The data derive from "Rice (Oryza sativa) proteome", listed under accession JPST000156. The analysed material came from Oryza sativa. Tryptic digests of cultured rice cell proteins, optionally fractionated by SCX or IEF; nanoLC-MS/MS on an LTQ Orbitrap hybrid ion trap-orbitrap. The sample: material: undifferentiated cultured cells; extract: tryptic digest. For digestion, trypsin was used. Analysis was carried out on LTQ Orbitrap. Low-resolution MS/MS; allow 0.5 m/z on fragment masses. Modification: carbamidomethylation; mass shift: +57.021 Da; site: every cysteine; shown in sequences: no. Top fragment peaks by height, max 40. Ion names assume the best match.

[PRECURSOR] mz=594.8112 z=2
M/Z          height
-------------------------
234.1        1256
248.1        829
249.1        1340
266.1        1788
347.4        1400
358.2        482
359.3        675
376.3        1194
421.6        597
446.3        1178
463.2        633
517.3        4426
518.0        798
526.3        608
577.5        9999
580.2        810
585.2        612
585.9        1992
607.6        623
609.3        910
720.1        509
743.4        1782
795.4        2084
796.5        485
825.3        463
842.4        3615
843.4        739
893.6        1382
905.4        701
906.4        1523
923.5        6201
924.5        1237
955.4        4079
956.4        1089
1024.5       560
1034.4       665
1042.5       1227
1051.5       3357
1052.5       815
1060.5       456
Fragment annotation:
- 234.1: y2 +SK
- 347.4: y3 +L
- 446.3: y4 +V
- 609.3: y5 +Y
- 795.4: y6 +W
- 923.5: y7 +Q
- 1051.5: y8 +Q
- 526.3: y8++
- 266.1: b2 +HQ
- 580.2: b4 +QW
- 743.4: b5 +Y
- 842.4: b6 +V
- 421.6: b6++
- 955.4: b7 +L
- 1042.5: b8 +S
- 905.4: y7-H2O
- 906.4: y7-NH3
- 1034.4: y8-NH3
- 517.3: y8-H2O++
- 248.1: b2-H2O
- 249.1: b2-NH3
- 376.3: b3-H2O
- 825.3: b6-NH3
- 1024.5: b8-H2O
- 585.9: p-H2O++
- 796.5: y6 isotope
- 843.4: b6 isotope
- 924.5: y7 isotope
- 956.4: b7 isotope
- 1052.5: y8 isotope
Suggested sequence: HQQWYVLSK - 99%
Molecular formula: C56H81N15O14
Bonds covered: 8 of 8
Protein match: Cinnamyl alcohol dehydrogenase (Os01g0528800, A2ZTY4)
Measured neutral mass: 1187.608 Da